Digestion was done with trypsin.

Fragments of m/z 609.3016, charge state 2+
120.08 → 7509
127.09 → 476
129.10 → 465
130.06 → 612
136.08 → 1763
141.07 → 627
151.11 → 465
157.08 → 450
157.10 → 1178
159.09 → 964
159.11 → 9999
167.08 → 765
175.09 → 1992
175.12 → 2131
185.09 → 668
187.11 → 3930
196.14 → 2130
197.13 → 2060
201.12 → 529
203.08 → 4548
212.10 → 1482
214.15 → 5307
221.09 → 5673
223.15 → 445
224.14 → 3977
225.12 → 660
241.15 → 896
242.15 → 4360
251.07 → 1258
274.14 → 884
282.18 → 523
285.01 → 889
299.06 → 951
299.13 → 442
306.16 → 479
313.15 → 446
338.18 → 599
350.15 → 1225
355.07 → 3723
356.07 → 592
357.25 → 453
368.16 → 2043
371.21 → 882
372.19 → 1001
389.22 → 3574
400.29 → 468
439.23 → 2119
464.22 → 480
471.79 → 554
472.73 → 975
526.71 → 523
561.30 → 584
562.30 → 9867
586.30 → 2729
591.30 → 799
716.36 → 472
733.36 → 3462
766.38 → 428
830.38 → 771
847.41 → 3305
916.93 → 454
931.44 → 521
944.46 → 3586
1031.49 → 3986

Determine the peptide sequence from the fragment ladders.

Given a precursor m/z of 609.3016 and a charge of 2+, the neutral mass equals 1216.589 Da.

y ladder, read from the C-terminal end, beginning with water plus a proton (19.018):
y1 175.12: +156.10 = R
y2 338.18: +163.06 = Y
y3 439.23: +101.05 = T
y4 586.30: +147.07 = F
y5 733.36: +147.06 = F
y6 847.41: +114.05 = N
y7 944.46: +97.05 = P
y8 1031.49: +87.03 = S
Beyond the last y ion, up to the whole peptide (MH+): 186.11 = possibly S + V (order not shown)

b series, read from the N-terminus, beginning at a proton (1.007):
b2 187.11: +186.10 = possibly S + V (order not shown)
b3 274.14: +87.03 = S

Combined: [gap 186.10]SPNFFTYR. These steps give only the mass of each gap.

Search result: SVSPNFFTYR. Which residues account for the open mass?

186.10 Da is SV, whose residues add up to 186.100.
Peptide mass: 1216.588 Da (calculated).

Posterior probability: 0.99
Interpreted peaks: y1+ (175.12); y2+ (338.18); y3+ (439.23); y4+ (586.30); y5+ (733.36); y6+ (847.41); y7+ (944.46); y7++ (472.73); y8+ (1031.49); b2+ (187.11); b3+ (274.14); y6-NH3+ (830.38); y7-NH3++ (464.22); a2+ (159.11); internal SPN (299.13); imm(F) (120.08); imm(Y) (136.08)